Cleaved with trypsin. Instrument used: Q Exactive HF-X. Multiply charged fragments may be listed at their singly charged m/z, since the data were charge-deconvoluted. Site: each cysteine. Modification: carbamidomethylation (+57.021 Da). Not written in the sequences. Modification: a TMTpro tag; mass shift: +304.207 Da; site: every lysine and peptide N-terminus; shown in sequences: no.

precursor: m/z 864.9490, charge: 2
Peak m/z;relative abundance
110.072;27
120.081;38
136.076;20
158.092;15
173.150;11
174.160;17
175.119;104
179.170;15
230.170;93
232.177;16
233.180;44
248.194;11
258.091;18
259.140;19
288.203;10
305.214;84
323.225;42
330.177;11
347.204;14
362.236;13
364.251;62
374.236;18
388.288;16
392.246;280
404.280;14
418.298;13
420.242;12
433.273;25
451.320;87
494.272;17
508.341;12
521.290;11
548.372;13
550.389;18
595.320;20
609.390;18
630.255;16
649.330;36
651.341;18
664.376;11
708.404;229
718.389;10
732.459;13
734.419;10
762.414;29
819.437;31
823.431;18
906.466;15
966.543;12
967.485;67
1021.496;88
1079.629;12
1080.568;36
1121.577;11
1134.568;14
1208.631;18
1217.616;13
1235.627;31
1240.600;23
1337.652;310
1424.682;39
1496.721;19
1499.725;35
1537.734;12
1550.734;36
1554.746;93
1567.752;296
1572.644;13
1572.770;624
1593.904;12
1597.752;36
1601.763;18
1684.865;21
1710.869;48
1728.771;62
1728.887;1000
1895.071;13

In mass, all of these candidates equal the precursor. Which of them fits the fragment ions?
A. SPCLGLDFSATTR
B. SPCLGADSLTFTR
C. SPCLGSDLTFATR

The answer is C. Ion types: b and y; matched: 9 for A, 9 for B and 17 for C.

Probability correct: 99%
Ions assigned: 1728.887 p; 1337.652 y12; 392.246 b1; 708.404 y6; 175.119 y1; 1021.496 b7; 305.214 intact tag; 967.485 y9; 364.251 a1; 120.081 immonium F; 1080.568 y10; 649.330 b3; 819.437 b5; 1235.627 b9; 762.414 b4; 1240.600 y11; 595.320 y5; 259.140 y2-NH3; 823.431 y7; 494.272 y4; 630.255 internal PCLGSD; 158.092 y1-NH3; 906.466 b6; 347.204 y3; 1217.616 b9-H2O; 330.177 y3-NH3; 734.419 a4